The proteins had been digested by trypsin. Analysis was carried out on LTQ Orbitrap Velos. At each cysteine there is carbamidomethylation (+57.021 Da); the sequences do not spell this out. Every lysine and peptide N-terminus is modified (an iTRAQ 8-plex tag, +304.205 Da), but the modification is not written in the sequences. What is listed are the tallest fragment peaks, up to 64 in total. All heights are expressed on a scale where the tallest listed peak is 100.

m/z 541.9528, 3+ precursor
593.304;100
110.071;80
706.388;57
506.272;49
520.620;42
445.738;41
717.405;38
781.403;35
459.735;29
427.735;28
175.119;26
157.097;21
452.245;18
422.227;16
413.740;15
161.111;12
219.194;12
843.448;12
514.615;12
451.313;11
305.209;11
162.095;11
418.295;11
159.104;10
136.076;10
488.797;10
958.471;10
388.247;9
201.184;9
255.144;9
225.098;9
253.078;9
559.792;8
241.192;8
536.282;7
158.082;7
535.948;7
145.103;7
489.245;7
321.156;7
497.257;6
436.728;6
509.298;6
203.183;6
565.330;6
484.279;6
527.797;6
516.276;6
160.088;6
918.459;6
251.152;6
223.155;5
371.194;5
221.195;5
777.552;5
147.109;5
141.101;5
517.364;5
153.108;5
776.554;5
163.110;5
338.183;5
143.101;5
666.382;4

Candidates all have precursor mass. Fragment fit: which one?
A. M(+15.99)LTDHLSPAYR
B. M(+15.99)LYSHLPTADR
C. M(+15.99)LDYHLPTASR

Candidate A: M(+15.99)LTDHLSPAYR.

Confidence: confident
Fragment annotation: 110.071 H immonium; 136.076 Y immonium; 175.119 y1; 223.155 int(HL-CO); 251.152 int(HL); 321.156 y2-NH3; 338.183 y2; 422.227 y7++; 452.245 b1; 459.735 b5++; 489.245 y4-NH3; 506.272 y4; 516.276 b6++; 520.620 parent-CH4SO+++; 535.948 parent-H2O+++; 536.282 parent-NH3+++; 559.792 b7++; 565.330 b2; 593.304 y5; 666.382 b3; 706.388 y6; 717.405 b4-CH4SO; 781.403 b4; 843.448 y7; 918.459 b5; 958.471 y8